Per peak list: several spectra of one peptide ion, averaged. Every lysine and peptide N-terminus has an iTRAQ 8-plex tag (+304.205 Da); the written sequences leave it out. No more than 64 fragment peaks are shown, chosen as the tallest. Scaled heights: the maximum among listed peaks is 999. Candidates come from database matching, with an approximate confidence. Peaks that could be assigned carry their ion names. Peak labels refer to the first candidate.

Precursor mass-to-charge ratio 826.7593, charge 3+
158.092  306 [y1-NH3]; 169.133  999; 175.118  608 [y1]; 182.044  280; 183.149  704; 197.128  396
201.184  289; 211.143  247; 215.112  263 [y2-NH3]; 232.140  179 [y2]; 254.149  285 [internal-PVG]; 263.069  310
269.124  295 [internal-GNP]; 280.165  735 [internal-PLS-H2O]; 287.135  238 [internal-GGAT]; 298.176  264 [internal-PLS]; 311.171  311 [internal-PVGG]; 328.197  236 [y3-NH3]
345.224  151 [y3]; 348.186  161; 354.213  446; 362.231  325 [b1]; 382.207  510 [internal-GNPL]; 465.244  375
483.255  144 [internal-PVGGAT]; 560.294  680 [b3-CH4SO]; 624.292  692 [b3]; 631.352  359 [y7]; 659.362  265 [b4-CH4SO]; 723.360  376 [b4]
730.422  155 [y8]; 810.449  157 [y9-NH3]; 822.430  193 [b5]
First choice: GM[Oxidation]DVVDM[Oxidation]GNPLSVPVGGATLGR, 0.90
PTMs: oxidation on M2 and oxidation on M7 | Molecular formula: C97[13C]7H176N29[15N]O35S2 | Calculated mass: 2477.2561 Da | Protein match: ATP synthase subunit beta, chloroplastic (atpB, P19366) | Position in protein: 88-109

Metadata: Species of origin: Arabidopsis thaliana. Method used for fragmentation: HCD.